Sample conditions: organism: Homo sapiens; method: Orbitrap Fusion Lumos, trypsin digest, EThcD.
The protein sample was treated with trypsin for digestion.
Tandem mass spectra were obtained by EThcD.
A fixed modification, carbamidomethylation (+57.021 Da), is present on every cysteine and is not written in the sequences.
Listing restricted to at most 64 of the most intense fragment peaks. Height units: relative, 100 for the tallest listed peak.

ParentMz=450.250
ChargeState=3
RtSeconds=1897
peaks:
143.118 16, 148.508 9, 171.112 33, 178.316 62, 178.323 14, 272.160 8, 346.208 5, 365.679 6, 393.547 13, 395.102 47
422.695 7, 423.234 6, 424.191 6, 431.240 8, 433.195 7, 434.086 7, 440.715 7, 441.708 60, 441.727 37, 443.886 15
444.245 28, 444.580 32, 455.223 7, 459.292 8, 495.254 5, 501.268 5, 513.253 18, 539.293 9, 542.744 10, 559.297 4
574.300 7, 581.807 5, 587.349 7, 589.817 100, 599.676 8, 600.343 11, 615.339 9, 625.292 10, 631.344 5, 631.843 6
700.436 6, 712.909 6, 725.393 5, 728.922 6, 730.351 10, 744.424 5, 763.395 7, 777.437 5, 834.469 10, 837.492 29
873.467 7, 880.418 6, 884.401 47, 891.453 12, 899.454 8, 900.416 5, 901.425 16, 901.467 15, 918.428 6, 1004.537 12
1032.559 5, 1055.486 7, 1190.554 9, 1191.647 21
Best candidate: AVTGIQIHQPER (confidence 0.50); else AVTGIQLHQPER (confidence 0.50)
Observed mass: 1347.728 Da
Explained peaks, taking the likeliest candidate: 143.118 (a2); 171.112 (b2); 272.160 (b3); 346.208 (c4); 393.547 (y10^3); 444.245 (p-H2O^3); 444.580 (p-H2O^3 M+1); 459.292 (c5); 513.253 (z4); 539.293 (y9^2); 581.807 (z10^2); 587.349 (c6); 589.817 (y10^2); 631.344 (z11^2); 631.843 (z11^2 M+1); 700.436 (c7); 763.395 (z6); 837.492 (c8); 891.453 (z7); 1004.537 (z8); 1191.647 (c11)